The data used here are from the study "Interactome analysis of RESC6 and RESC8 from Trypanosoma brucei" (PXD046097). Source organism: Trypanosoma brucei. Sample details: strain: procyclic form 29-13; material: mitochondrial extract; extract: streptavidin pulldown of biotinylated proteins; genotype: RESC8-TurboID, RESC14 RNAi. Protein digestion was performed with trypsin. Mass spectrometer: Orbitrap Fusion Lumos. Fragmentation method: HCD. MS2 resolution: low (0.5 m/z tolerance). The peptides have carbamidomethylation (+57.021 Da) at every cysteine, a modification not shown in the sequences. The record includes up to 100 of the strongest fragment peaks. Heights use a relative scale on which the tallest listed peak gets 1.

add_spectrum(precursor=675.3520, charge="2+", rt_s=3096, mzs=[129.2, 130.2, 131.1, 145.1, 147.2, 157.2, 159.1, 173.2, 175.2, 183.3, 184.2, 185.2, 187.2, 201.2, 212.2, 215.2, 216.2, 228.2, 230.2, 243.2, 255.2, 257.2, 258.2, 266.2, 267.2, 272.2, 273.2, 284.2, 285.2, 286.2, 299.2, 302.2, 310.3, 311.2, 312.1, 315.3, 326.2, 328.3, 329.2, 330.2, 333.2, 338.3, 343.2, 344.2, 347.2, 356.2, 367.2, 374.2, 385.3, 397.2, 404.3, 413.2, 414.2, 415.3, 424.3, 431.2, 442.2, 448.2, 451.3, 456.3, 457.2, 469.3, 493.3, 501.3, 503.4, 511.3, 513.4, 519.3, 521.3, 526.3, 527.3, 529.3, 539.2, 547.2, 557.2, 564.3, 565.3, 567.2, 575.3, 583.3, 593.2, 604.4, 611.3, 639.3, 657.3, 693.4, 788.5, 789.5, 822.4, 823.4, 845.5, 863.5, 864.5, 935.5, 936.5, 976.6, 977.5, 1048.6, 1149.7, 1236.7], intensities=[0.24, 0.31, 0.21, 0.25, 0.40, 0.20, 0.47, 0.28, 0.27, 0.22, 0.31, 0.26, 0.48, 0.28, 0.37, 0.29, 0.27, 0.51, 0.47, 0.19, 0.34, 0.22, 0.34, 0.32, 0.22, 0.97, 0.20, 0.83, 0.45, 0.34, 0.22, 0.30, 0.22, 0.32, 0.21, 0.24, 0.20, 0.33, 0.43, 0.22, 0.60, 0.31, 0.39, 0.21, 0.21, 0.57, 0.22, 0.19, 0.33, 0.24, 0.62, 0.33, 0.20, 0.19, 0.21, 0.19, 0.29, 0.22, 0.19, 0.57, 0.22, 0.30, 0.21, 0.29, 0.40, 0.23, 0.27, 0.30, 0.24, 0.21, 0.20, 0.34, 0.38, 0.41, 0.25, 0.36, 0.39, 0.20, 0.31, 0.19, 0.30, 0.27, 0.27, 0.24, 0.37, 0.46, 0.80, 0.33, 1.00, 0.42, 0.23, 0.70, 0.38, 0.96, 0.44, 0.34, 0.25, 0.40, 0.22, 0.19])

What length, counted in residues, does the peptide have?
11 residues.

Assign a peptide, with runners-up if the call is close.
LSTLLEEYEPR 99%

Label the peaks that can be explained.
175.2 (y1); 272.2 (y2); 564.3 (y4); 693.4 (y5); 347.2 (y5 2+); 822.4 (y6); 935.5 (y7); 1048.6 (y8); 1149.7 (y9); 575.3 (y9 2+); 1236.7 (y10); 201.2 (b2); 302.2 (b3); 415.3 (b4); 157.2 (y1-H2O); 183.3 (b2-H2O); 284.2 (b3-H2O); 397.2 (b4-H2O); 173.2 (a2); 823.4 (y6 isotope); 936.5 (y7 isotope)

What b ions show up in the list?
b2, b3 and b4.

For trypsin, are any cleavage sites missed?
No, none.